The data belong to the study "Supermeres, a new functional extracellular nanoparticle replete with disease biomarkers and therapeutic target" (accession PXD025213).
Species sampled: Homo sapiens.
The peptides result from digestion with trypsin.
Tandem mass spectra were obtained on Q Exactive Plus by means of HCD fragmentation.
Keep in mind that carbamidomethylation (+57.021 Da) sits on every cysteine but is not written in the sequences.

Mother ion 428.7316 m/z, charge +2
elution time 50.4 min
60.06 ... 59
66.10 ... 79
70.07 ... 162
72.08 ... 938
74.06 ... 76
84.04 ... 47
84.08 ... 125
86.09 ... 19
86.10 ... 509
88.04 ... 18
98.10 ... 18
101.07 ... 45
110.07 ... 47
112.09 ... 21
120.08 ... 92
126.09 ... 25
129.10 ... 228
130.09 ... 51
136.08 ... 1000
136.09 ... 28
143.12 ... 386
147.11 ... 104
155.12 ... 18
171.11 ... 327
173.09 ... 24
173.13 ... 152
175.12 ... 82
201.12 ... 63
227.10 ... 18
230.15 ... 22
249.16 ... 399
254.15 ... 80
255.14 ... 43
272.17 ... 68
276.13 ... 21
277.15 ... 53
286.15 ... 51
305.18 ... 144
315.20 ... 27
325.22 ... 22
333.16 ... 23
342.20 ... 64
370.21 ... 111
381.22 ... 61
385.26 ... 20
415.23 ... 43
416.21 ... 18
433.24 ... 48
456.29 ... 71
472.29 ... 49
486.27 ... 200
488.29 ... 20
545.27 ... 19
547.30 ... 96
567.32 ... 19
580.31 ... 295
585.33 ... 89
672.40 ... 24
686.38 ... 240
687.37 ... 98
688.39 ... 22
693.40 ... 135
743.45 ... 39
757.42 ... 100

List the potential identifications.
- YLFQGTK (0.99)

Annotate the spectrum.
136.08 = imm. Y | 86.10 = imm. L/I | 249.16 = a2 | 580.31 = y5 | 129.10 = y1-H2O | 305.18 = y3 | 693.40 = y6 | 84.08 = imm. K-NH3 | 147.11 = y1 | 120.08 = imm. F | 74.06 = imm. T | 277.15 = b2 | 130.09 = y1-NH3 | 433.24 = y4 | 84.04 = imm. Q-NH3 | 101.07 = imm. Q | 415.23 = y4-H2O | 333.16 = internal-FQG | 230.15 = y2-H2O | 416.21 = y4-NH3

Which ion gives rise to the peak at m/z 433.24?
The m/z 433.24 peak is y4, meaning the last 4 residues (QGTK), charge 1+.